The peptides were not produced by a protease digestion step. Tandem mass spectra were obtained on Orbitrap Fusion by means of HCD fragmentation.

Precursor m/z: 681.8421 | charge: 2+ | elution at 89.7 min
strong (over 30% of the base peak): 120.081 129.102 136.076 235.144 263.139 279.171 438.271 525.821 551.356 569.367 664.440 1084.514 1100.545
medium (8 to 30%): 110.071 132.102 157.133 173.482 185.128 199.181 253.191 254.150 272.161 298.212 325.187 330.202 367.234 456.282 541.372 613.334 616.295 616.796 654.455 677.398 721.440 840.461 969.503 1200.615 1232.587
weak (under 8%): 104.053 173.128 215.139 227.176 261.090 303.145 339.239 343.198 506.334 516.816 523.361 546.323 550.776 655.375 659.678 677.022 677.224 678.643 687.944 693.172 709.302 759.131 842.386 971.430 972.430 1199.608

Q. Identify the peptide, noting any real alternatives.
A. YVMEYRELFL, probability 99%

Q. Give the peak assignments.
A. 136.076 is imm. Y, 1100.545 is y8, 235.144 is a2, 120.081 is imm. F, 1084.514 is b8, 279.171 is y2, 263.139 is b2, 840.461 is y6, 616.295 is b9^2+, 969.503 is y7, 132.102 is y1, 677.398 is y5, 1200.615 is y9 isotope, 972.430 is b7 isotope, 261.090 is internal-ME, 971.430 is b7, 1199.608 is y9, 550.776 is y8^2+, 104.053 is imm. M, 842.386 is b6

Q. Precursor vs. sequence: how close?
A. Since the calculated m/z is 681.8418, the error works out to +0.5 ppm.

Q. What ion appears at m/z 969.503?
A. m/z: 969.503 | Ion: y7 | Description: the last 7 residues (EYRELFL), charge 1+

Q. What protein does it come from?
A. Protein timeless homolog (TIMELESS, Q9UNS1), residues 474 to 483.

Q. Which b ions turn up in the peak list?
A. b2, b6, b7, b8 and b9.